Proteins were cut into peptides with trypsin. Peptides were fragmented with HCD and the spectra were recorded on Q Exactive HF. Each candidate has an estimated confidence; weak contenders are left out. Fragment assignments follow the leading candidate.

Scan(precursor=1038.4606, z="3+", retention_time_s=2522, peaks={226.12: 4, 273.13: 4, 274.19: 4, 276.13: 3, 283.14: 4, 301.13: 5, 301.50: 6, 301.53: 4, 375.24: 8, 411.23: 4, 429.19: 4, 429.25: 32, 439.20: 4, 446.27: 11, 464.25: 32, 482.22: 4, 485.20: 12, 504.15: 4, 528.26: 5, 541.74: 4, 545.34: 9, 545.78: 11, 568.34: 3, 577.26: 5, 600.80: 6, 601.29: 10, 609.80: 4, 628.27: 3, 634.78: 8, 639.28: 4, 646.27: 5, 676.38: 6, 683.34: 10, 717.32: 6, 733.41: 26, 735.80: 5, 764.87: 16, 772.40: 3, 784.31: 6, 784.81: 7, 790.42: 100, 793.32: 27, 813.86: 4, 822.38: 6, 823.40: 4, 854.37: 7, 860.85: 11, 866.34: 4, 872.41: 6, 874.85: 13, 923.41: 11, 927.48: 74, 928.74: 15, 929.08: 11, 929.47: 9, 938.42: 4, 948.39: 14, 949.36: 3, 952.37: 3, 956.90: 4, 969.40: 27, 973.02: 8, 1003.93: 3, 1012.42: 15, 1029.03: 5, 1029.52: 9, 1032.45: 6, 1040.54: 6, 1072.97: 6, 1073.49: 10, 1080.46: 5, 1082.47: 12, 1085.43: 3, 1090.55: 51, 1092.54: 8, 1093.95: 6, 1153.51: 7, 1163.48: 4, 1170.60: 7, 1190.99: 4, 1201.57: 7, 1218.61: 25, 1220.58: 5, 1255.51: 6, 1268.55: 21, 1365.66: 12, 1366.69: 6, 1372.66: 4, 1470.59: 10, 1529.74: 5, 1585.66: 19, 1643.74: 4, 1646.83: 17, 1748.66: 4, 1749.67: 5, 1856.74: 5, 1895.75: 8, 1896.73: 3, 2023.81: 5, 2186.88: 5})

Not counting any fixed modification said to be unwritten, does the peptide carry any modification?
No.

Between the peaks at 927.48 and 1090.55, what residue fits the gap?
The spacing comes out at 163.07. That corresponds to tyrosine (Y), residue mass 163.06.

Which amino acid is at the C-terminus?
R, that is, arginine.

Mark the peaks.
790.42 [y8], 927.48 [y9], 1090.55 [y10], 429.25 [y4-NH3], 464.25 [y9^2], 793.32 [b14^2], 969.40 [b8], 733.41 [y7], 1218.61 [y11], 1268.55 [b11], 1585.66 [b14], 764.87 [y13^2], 1012.42 [b17^2], 948.39 [b16^2], 874.85 [b15^2], 485.20 [b8^2], 1365.66 [y12], 1082.47 [b9], 446.27 [y4], 545.78 [y10^2], 923.41 [y16^2], 1470.59 [b13], 683.34 [y12^2], 601.29 [y11-NH3^2], 545.34 [y5], 634.78 [b11^2], 375.24 [y3], 1895.75 [b16], 1201.57 [y11-NH3], 1153.51 [b10], 784.81 [b14-NH3^2], 854.37 [b7], 1093.95 [b18^2], 1032.45 [parent-H2O^3], 784.31 [b14-H2O^2], 600.80 [y11-H2O^2], 822.38 [y14^2], 676.38 [y6], 717.32 [b6], 577.26 [b10^2], 2023.81 [b17], 735.80 [b13^2], 301.13 [internal YH], 2186.88 [b18], 609.80 [y11^2], 1190.99 [b20^2], 273.13 [internal YH-CO], 1643.74 [y14], 866.34 [b15-NH3^2], 429.19 [internal QYH], 274.19 [y2], 541.74 [b9^2], 813.86 [y14-NH3^2], 439.20 [internal YFQ], 1085.43 [b18-NH3^2], 276.13 [internal FQ], 772.40 [y8-H2O], 952.37 [b8-NH3]

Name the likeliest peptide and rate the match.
{"NTDTREHDIADSDDYFQYHGGMVATVR": 0.99}

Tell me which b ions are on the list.
b6, b7, b8, b9, b10, b11, b13, b14, b15, b16, b17, b18 and b20.

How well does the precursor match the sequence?
By calculation the m/z is 1038.4600, which means an error of +0.6 ppm.

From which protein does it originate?
Cobaltochelatase subunit CobN (cobN, A0ABY6I545), residues 1039 to 1065.